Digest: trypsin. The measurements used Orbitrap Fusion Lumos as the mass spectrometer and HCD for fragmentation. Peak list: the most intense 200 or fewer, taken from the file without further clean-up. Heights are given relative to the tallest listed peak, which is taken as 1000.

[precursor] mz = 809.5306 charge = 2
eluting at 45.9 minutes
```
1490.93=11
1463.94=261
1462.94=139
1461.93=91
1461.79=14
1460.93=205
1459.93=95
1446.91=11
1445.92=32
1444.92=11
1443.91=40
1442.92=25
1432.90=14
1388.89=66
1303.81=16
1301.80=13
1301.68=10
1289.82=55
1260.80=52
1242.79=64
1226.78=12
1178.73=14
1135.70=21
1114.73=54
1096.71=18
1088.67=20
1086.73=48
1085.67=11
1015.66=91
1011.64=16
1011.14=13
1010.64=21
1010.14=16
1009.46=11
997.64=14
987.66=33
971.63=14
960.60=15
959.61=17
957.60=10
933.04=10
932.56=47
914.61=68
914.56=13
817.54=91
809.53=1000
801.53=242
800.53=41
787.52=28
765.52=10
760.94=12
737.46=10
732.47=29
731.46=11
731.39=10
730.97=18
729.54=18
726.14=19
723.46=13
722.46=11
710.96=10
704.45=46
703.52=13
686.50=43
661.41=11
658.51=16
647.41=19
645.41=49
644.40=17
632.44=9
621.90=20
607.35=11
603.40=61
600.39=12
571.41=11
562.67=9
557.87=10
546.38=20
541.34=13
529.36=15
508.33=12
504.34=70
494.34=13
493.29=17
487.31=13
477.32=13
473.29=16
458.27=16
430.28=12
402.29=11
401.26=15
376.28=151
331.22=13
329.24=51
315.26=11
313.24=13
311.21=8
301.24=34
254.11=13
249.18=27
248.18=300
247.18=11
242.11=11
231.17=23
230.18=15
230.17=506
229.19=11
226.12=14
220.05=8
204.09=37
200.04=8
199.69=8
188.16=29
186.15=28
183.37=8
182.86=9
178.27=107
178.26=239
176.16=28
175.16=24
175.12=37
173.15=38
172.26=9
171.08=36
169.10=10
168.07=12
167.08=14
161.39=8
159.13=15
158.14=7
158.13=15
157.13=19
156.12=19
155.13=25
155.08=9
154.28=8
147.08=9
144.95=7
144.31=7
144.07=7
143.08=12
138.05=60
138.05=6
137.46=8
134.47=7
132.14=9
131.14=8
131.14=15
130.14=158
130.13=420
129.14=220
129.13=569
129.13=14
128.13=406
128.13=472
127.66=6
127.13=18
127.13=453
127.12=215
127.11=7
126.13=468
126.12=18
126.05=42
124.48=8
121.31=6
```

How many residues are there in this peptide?
Its length is 8 residues.

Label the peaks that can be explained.
  126.12 reporter
  126.13 reporter
  127.12 reporter
  127.13 reporter
  127.13 reporter
  128.13 reporter
  128.13 reporter
  129.13 reporter
  129.13 reporter
  129.14 reporter
  130.13 reporter
  130.14 reporter
  131.14 reporter
  131.14 reporter
  230.17 whole tag
  231.17 whole tag M+1
  301.24 a(1)
  329.24 b(1)
  376.28 y(1)
  458.27 y(6)-NH3++
  487.31 y(2)-NH3
  504.34 y(2)
  508.33 b(5)++
  557.87 b(6)++
  603.40 y(3)
  621.90 b(7)++
  645.41 y(7)++
  658.51 a(2)
  686.50 b(2)
  704.45 y(4)
  800.53 precursor-H2O++
  801.53 b(3)
  809.53 precursor++
  817.54 y(5)
  914.56 y(6)-H2O
  914.61 b(4)
  932.56 y(6)
  987.66 a(5)
  997.64 b(5)-H2O
  1015.66 b(5)
  1086.73 a(6)
  1096.71 b(6)-H2O
  1114.73 b(6)
  1242.79 b(7)
  1289.82 y(7)

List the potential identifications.
* (+229.16)-VK(+229.16)DLTVQK(+229.16) 99%

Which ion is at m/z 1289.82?
m/z 1289.82 is labelled y(7), which refers to the last 7 residues (KDLTVQK), charge 1+.

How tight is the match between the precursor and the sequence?
The mass error is +2.0 ppm, as the calculated m/z is 809.5290.

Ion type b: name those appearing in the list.
b1, b2, b3, b4, b5, b6 and b7.